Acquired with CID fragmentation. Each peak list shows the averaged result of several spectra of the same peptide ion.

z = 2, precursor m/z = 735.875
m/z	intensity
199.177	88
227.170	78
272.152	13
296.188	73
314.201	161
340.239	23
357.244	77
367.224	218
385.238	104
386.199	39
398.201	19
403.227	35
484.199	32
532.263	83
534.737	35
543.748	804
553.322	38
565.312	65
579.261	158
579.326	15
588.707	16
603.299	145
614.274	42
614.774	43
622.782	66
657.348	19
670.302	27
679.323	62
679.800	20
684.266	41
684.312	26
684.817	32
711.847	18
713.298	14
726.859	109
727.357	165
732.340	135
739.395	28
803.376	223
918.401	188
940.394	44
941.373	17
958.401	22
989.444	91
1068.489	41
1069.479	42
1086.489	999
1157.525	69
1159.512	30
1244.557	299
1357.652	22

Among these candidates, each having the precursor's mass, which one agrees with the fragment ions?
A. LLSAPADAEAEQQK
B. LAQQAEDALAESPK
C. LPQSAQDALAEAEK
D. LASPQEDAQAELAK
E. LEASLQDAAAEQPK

Candidate A. Matched b and y ions stand at 20 for A, 2 for B, 2 for C, 3 for D and 2 for E.

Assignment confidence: almost certain, 99%
Fragment annotation: 403.23 y3, 532.26 y4, 603.30 y5, 732.34 y6, 803.38 y7, 918.40 y8, 989.44 y9, 1086.49 y10, 543.75 y10^2+, 1157.53 y11, 579.26 y11^2+, 1244.56 y12, 622.78 y12^2+, 1357.65 y13, 679.32 y13^2+, 227.17 b2, 314.20 b3, 385.24 b4, 553.32 b6, 739.40 b8, 386.20 y3-17, 534.74 y10-18^2+, 614.27 y12-17^2+, 296.19 b3-18, 367.22 b4-18, 199.18 a2, 357.24 a4, 726.86 prec-18^2+, 727.36 prec-17^2+, 272.15 internal-LSA, 484.20 internal-PADAE, 614.77 y12-17^2+ M+1